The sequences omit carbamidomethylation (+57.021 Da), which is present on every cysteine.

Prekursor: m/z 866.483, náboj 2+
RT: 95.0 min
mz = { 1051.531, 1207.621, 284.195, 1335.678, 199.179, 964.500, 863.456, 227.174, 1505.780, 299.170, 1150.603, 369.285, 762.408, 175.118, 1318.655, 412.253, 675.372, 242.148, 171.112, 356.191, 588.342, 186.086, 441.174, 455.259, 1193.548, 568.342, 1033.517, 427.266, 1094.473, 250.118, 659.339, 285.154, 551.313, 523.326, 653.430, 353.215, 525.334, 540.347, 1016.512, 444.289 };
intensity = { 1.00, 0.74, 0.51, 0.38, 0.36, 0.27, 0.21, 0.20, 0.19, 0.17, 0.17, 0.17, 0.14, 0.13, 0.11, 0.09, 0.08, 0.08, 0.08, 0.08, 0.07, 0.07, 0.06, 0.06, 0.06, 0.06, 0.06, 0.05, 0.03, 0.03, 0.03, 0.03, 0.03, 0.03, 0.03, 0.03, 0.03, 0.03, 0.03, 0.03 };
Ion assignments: 171.11 = IG internal, 175.12 = y1, 186.09 = QG internal, 199.18 = a2, 227.17 = b2, 242.15 = LQ internal, 284.20 = b3, 285.15 = QGV internal, 299.17 = GLQ internal, 356.19 = GLQG internal, 412.25 = IGLQ internal, 427.27 = y4-NH3, 444.29 = y4, 525.33 = b5, 588.34 = y6, 659.34 = y14-H2O++, 675.37 = y7, 762.41 = y8, 863.46 = y9, 964.50 = y10, 1033.52 = y11-H2O, 1051.53 = y11, 1150.60 = y12, 1207.62 = y13, 1318.66 = y14-NH3, 1335.68 = y14, 1505.78 = y16
Rank 1: LIGLQGVSTTSSGSGLVR
ID confidence: 99%
Calculated mass: 1730.9527 Da; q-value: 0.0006; Observed mass: 1730.951 Da

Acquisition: Cleavage enzyme: trypsin. MS used: Q Exactive.